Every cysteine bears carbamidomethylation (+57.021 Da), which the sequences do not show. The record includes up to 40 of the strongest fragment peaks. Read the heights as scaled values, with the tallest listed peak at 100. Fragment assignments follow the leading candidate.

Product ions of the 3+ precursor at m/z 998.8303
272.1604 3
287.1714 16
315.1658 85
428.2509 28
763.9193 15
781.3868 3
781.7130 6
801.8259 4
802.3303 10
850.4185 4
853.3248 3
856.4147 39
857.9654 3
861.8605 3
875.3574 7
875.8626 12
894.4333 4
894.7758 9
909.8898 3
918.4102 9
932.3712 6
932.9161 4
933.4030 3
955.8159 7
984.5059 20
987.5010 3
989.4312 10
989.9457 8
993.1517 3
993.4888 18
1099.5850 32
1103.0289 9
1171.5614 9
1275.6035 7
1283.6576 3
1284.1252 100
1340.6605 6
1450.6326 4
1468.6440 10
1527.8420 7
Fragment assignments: 287.17 (a3), 315.17 (b3), 428.25 (b4), 763.92 (y13²⁺), 857.97 (y15²⁺), 987.50 (b10-H2O), 993.15 (parent-NH3³⁺), 1099.59 (y9), 1103.03 (y20²⁺), 1171.56 (y21²⁺), 1275.60 (y23-NH3²⁺), 1284.13 (y23²⁺), 1340.66 (y24²⁺), 1450.63 (b14-H2O), 1468.64 (b14)
Peptide: [+43.0058]-SALIPQHSAGCDSTPTTKPQWSLELAR, probability 90%
Modifications: carbamylation on the N-terminus
Elemental formula: C128H204N38O43S
Theoretical neutral mass: 2993.4665 Da
Share of listed intensity explained: 62%
Source protein: Transcription initiation factor TFIID subunit 2 (TAF2, Q6P1X5)
Protein positions: 1083-1109
Protein's organism: Homo sapiens
Residues the ladder does not order: S1-L3, P5-Q6, S8-D12, S13-T14, P15-K18, P19-R27

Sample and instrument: The origin of the sample is Homo sapiens. The sample: strain: U2OS; extract: His10-SUMO-2 conjugate purification (denaturing). Cleaved with trypsin. Acquired with HCD fragmentation.